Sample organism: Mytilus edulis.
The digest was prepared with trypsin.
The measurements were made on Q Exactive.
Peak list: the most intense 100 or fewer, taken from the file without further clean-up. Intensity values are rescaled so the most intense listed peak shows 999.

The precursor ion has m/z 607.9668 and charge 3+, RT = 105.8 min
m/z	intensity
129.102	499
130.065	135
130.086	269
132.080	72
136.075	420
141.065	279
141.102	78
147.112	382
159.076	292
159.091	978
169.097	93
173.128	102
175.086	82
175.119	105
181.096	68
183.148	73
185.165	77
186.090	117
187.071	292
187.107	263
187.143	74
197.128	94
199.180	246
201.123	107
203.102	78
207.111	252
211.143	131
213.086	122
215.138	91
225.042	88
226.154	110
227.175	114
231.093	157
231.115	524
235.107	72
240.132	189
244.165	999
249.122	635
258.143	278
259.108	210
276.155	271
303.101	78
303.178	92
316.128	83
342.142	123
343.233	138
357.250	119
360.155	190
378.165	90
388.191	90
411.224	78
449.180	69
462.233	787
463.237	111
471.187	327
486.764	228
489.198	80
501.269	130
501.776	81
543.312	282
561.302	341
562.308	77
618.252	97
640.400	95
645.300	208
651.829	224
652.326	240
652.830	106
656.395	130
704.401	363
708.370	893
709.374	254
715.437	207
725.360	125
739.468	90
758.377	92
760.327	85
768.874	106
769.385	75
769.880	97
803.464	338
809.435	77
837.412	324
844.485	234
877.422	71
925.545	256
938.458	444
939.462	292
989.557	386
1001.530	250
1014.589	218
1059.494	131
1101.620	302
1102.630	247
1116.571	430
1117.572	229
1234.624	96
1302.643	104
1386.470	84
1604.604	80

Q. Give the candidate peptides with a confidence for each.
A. ADVSFWDC(cam)K(cam)LGELPK
Conf.: high, 90%

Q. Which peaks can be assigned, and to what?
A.
y1-H2O: 129.10
y1-NH3: 130.09
y1: 147.11
a2: 159.08
Imm-W: 159.09
b2: 187.07
y2-H2O: 226.15
y2: 244.17
a3: 258.14
y3: 357.25
int FWD: 449.18
y8^2: 501.27
y5: 543.31
y10^2: 651.83
y10^2 M+1: 652.33
y10^2 M+2: 652.83
y6: 656.40
y11^2: 725.36
y12^2: 768.87
y8: 1001.53
y9: 1116.57
y9 M+1: 1117.57
y10: 1302.64